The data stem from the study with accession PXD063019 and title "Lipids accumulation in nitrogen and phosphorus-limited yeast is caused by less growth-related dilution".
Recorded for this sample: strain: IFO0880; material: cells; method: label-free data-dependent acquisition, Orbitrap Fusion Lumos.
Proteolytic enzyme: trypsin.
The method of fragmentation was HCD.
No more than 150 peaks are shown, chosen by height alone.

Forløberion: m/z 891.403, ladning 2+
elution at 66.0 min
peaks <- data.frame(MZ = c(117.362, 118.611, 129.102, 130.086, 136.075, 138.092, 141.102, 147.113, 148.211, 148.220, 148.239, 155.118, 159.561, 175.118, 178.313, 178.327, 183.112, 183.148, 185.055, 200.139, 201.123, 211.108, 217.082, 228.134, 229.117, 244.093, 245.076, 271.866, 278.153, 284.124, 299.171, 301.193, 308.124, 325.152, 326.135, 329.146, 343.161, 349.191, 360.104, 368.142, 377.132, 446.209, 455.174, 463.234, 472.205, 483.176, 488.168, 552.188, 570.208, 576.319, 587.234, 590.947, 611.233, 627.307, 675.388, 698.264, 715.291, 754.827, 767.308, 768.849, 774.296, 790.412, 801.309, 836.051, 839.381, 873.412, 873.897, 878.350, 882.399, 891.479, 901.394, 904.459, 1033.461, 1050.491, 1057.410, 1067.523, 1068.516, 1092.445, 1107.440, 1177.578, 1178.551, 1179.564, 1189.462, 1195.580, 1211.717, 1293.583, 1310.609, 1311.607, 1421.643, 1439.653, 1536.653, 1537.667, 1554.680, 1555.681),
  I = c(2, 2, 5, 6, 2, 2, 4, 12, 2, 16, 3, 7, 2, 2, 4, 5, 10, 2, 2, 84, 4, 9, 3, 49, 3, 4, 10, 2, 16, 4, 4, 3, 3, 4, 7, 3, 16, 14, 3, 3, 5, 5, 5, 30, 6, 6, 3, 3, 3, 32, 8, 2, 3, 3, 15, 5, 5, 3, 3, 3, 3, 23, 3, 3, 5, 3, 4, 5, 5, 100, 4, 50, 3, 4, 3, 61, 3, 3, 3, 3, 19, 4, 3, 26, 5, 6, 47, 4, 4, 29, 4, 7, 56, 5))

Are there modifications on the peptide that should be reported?
Modifications to report: none.

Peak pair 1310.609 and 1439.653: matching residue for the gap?
The peaks are 129.044 apart, matching glutamate (E) with residue mass 129.043.

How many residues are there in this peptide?
It contains 15 residues.

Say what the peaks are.
147.113 y_1 | 278.153 y_2 | 349.191 y_3 | 463.234 y_4 | 576.319 y_5 | 675.388 y_6 | 790.412 y_7 | 904.459 y_8 | 1067.523 y_9 | 1195.580 y_10 | 1310.609 y_11 | 1439.653 y_12 | 1554.680 y_13 | 228.134 b_2 | 343.161 b_3 | 472.205 b_4 | 587.234 b_5 | 715.291 b_6 | 878.350 b_7 | 129.102 y_1-H2O | 130.086 y_1-NH3 | 446.209 y_4-NH3 | 1050.491 y_9-NH3 | 1177.578 y_10-H2O | 1178.551 y_10-NH3 | 1293.583 y_11-NH3 | 1421.643 y_12-H2O | 211.108 b_2-NH3 | 325.152 b_3-H2O | 326.135 b_3-NH3 | 455.174 b_4-NH3 | 570.208 b_5-NH3 | 698.264 b_6-NH3 | 1189.462 b_10-NH3 | 200.139 a_2 | 882.399 precursor-H2O++ | 201.123 internal LD-CO | 217.082 internal DE-CO | 229.117 internal LD | 244.093 internal DQ | 245.076 internal DE | 299.171 internal LNA | 329.146 internal NDV | 360.104 internal DED | 136.075 Y immonium | 1179.564 y_10-NH3 isotope | 1311.607 y_11 isotope | 1555.681 y_13 isotope

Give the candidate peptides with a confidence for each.
NLDEDQYNDVLNAMK (confidence 0.99)

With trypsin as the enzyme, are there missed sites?
No missed cleavages.

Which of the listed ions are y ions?
y1, y2, y3, y4, y5, y6, y7, y8, y9, y10, y11, y12 and y13.